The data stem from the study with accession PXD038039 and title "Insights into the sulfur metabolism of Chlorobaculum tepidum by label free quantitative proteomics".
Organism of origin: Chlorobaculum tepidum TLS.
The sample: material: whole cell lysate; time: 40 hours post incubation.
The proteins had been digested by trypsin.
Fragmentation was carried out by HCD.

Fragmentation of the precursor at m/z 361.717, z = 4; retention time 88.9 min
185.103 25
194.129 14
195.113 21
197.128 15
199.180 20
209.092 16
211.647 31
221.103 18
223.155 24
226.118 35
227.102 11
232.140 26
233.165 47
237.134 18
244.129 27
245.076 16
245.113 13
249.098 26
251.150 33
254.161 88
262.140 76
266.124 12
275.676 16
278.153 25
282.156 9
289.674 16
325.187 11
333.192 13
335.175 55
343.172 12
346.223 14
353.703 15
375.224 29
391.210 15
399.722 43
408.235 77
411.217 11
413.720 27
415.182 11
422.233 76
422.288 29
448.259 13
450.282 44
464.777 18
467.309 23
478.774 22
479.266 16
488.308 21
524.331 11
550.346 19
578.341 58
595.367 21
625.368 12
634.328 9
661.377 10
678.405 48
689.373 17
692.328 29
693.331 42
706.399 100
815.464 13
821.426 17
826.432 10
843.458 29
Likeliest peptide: LPRPVQQHLIDK, probability 90%
Mods: none
Molecular formula: C65H110N20O17
Calculated monoisotopic mass: 1442.8358 Da
Matched intensity: 12%
Protein match: Pyruvate flavodoxin/ferrodoxin oxidoreductase (nifJ, Q8KC02)
Location: 530-541
Species: Chlorobaculum tepidum
What each peak is:
262.140 y2
375.224 y3
244.129 y2-H2O
478.774 b8^2+
488.308 y4
245.113 y2-NH3
625.368 y5